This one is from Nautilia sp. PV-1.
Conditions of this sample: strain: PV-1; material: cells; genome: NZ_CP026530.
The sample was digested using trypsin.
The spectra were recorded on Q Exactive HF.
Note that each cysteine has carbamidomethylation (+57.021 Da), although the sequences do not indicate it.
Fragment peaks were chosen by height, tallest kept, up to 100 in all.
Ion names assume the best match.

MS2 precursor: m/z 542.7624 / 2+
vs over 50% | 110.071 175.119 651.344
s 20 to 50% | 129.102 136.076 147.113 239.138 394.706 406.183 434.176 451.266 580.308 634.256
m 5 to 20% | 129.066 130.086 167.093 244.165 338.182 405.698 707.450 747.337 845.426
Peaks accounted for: 175.119 -> y(1), 338.182 -> y(2), 451.266 -> y(3), 580.308 -> y(4), 651.344 -> y(5), 394.706 -> y(6)²⁺, 845.426 -> y(7), 434.176 -> b(4), 634.256 -> b(6), 747.337 -> b(7), 406.183 -> a(4), 110.071 -> imm H, 136.076 -> imm Y
Interpretation: [Gln->pyro-Glu]-QQGHAELYR (99%)
Modified residues: cyclisation to pyroglutamate on the N-terminus | Formula: C47H69N15O15 | Theoretical neutral mass: 1083.5098 Da | Error: +0.5 ppm | Bonds covered: 7 of 8 | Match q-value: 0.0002 | Source protein: Nitrogen regulatory protein P-II (NAMH_0398, B9L863) | Residues: 39-47 | Neutral mass: 1083.510 Da | Residues the ladder does not order: Q1-Q2